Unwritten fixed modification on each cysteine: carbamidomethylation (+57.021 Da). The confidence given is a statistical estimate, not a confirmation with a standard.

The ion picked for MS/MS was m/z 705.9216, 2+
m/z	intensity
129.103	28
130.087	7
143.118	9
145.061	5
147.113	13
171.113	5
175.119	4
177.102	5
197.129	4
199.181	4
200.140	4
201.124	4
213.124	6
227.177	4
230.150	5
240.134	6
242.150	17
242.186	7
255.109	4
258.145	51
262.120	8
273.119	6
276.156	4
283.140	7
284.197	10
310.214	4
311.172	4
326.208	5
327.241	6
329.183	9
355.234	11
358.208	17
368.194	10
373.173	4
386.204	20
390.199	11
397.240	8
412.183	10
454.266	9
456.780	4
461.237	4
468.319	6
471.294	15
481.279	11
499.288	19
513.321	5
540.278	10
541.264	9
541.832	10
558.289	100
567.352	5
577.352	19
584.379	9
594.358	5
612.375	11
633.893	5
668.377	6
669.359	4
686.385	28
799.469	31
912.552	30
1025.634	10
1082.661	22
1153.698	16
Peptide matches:
* SGIAGLLLKPANEK: firm, 99%
Modified residues: none; Precursor error: +3.1 ppm; Precursor neutral mass: 1409.829 Da
Peaks accounted for:
y1-18: 129.10
y1-17: 130.09
int(GI-28): 143.12
b2: 145.06
y1: 147.11
int(GI): 171.11
int(LL-28): 199.18
int(LL): 227.18
a3: 230.15
b3-18: 240.13
int(GIA): 242.15
int(LK): 242.19
b3: 258.15
y2: 276.16
int(PAN): 283.14
int(GLL): 284.20
b4-18: 311.17
b4: 329.18
int(IAGL): 355.23
a5: 358.21
b5-18: 368.19
y3-17: 373.17
b5: 386.20
y3: 390.20
int(PANE): 412.18
y8^2: 456.78
y4: 461.24
a6: 471.29
b6-18: 481.28
b6: 499.29
y9^2: 513.32
y5-18: 540.28
y5-17: 541.26
y10^2: 541.83
y5: 558.29
y11^2: 577.35
a7: 584.38
b7-18: 594.36
b7: 612.38
y12^2: 633.89
y6-18: 668.38
y6-17: 669.36
y6: 686.39
y7: 799.47
y8: 912.55
y9: 1025.63
y10: 1082.66
y11: 1153.70

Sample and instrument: Material from Sus scrofa domesticus was analysed. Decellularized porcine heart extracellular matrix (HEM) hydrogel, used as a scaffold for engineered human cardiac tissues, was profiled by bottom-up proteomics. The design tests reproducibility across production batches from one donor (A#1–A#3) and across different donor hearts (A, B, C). The sample: material: decellularized heart extracellular matrix hydrogel. Proteins were proteolysed with trypsin. Note that the data were acquired on Q Exactive HF with HCD fragmentation.